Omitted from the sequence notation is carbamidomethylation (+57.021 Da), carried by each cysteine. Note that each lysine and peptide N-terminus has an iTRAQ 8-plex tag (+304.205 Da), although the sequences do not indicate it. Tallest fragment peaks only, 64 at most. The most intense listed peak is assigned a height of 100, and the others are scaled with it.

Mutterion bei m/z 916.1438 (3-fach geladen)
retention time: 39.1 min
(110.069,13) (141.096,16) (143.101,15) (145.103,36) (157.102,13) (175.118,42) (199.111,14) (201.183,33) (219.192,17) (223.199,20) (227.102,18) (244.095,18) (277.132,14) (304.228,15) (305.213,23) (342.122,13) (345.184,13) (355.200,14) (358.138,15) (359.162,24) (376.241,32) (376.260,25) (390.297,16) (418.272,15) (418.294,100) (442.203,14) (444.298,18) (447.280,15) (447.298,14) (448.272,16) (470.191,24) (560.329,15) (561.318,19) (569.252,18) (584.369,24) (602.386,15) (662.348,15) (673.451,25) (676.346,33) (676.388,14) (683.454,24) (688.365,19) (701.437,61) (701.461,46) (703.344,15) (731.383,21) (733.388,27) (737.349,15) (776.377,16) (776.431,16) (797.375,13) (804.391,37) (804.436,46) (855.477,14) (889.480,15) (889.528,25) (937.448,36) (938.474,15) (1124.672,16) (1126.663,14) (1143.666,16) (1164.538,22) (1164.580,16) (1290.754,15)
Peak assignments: 175.12 [y1 +R], 937.45 [y8], 1164.58 [y10 +QV], 418.29 [b1 +L], 602.39 [b3 +PS], 701.46 [b4 +V], 584.37 [b3-H2O], 683.45 [b4-H2O], 1124.67 [b9-H2O], 390.30 [a1], 355.20 [int. PTVG], 470.19 [int. PEDQ], 305.21 [cleaved tag]
Hits:
- LPSVPTVGSVPEDQVSNMSITER, 0.90
Molecular formula: C110[13C]7H196N31[15N]O41S; Theoretical neutral mass: 2745.4162 Da; Precursor error: -2.4 ppm; Matched intensity: 28%; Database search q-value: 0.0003; Taxon: Felis catus; Neutral mass: 2745.410 Da

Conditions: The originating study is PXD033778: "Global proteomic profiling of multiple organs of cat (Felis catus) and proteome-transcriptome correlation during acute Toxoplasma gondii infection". Organism: Felis catus. Sample conditions: time: 7 days post-infection. Digestion protease: trypsin. Spectra from TripleTOF 5600.